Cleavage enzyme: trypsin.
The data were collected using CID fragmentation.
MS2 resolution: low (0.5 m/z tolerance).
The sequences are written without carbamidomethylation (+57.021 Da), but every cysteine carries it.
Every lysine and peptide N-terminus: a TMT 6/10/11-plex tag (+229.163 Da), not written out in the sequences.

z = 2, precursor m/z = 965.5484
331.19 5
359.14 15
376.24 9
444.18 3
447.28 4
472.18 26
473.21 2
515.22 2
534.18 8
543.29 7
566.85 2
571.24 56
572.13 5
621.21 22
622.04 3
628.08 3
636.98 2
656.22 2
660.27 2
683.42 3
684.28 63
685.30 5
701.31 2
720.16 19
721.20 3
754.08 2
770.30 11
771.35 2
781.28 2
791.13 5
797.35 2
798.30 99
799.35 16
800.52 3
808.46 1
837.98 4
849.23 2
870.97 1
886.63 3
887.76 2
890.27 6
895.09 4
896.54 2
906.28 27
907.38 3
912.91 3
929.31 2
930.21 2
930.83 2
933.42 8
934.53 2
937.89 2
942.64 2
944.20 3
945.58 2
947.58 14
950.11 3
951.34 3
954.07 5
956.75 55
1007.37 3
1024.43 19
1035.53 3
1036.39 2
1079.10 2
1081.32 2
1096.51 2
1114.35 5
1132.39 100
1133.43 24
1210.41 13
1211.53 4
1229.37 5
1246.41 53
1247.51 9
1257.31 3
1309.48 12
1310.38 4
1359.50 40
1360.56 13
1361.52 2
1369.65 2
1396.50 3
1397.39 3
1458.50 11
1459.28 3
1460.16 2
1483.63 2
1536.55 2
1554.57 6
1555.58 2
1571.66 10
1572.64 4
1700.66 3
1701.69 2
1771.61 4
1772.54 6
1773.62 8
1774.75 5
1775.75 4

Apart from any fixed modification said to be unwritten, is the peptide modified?
Modifications to report: none.

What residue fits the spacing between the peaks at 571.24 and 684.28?
The residue mass of leucine or isoleucine (L/I) is 113.08, which matches the gap of 113.04.

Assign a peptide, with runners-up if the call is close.
#1 ELVLNPEGEVSSAK | 99%

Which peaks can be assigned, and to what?
y(1)+ 376.24, y(3)+ 534.18, y(4)+ 621.21, y(5)+ 720.16, y(6)+ 849.23, y(7)+ 906.28, y(9)+ 1132.39, y(10)+ 1246.41, y(11)+ 1359.50, y(12)+ 1458.50, y(13)+ 1571.66, b(2)+ 472.18, b(3)+ 571.24, b(4)+ 684.28, b(5)+ 798.30, b(7)+ 1024.43, b(8)+ 1081.32, b(9)+ 1210.41, b(10)+ 1309.48, b(11)+ 1396.50, b(12)+ 1483.63, y(9)-H2O+ 1114.35, y(10)-NH3+ 1229.37, b(5)-NH3+ 781.28, b(7)-NH3+ 1007.37, a(2)+ 444.18, a(3)+ 543.29, a(4)+ 656.22, a(5)+ 770.30, b(1)+ or y(1)-NH3+ 359.14, prec-H2O++ 956.75, b(2)+ M+1 473.21, b(3)+ M+1 572.13, y(4)+ M+1 622.04, b(4)+ M+1 685.30, y(5)+ M+1 721.20, b(5)+ M+1 799.35, y(7)+ M+1 907.38, y(9)+ M+1 1133.43, b(9)+ M+1 1211.53, y(10)+ M+1 1247.51, b(10)+ M+1 1310.38, y(11)+ M+1 1360.56, b(11)+ M+1 1397.39, y(13)+ M+1 1572.64

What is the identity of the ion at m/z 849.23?
m/z 849.23 is identified as y(6)+, representing the last 6 residues (EVSSAK), charge 1+.